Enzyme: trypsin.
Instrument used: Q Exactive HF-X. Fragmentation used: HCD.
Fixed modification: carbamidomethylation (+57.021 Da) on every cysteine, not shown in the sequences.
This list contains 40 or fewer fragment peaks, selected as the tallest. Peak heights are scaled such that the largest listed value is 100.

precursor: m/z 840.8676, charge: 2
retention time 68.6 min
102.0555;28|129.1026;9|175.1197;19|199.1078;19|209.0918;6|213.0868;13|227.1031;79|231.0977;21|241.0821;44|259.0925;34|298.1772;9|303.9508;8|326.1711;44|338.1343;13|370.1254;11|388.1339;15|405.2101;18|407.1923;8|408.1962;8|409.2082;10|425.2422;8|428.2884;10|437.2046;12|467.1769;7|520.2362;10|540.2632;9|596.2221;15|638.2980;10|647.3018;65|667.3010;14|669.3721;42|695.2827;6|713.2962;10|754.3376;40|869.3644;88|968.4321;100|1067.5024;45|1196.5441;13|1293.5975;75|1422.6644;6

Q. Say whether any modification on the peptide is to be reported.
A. No, none to report.

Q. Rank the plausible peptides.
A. EEEPEVVDSFDTER (prob. 0.99)

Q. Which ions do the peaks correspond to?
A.
968.43	y8
869.36	y7
227.10	internal EP
1293.60	y11
647.30	y11++
1067.50	y9
241.08	b2-H2O
326.17	internal PEV
754.34	y6
259.09	b2
102.06	a1
231.10	a2
175.12	y1
199.11	internal EP-CO
405.21	y3
596.22	b5-H2O
388.13	b3
667.30	y5
1196.54	y10
370.13	b3-H2O
638.30	y11-H2O++
520.24	y4
713.30	b6
540.26	internal PEVVD
425.24	internal PEVV
467.18	b4-H2O
209.09	internal EP-H2O
695.28	b6-H2O